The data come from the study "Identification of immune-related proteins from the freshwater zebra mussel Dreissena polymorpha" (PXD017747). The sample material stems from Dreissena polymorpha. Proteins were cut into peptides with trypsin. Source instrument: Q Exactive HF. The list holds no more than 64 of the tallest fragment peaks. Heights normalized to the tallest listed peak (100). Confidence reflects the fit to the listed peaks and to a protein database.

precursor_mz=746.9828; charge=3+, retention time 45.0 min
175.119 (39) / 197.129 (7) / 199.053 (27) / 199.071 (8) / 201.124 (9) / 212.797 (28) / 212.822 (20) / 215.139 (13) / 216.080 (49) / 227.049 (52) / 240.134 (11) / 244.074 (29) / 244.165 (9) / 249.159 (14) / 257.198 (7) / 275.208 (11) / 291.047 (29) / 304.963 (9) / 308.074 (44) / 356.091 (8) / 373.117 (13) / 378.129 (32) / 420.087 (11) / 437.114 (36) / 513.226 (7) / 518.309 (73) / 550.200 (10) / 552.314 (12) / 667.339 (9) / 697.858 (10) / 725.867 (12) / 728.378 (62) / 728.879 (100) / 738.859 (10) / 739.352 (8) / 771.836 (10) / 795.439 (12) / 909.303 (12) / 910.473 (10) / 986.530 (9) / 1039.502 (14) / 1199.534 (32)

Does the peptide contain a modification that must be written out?
Yes, carbamidomethylation on C1, oxidation on M2 and carbamidomethylation on C9.

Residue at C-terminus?
The residue is lysine (K).

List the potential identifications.
C[Carbamidomethyl]M[Oxidation]ELFDDIC[Carbamidomethyl]EDKDNYKK, very high, 99%

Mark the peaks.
{"b2-64": 244.074, "y2-18": 257.198, "y2": 275.208, "b2": 308.074, "b3-64": 373.117, "internal-FDD": 378.129, "b3": 437.114, "b4": 550.200, "y4": 552.314, "y5": 667.339, "y12^2": 771.836, "y6": 795.439, "b7-18": 909.303, "y7": 910.473, "y8": 1039.502, "y9": 1199.534}

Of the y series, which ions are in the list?
y2, y4, y5, y6, y7, y8, y9 and y12.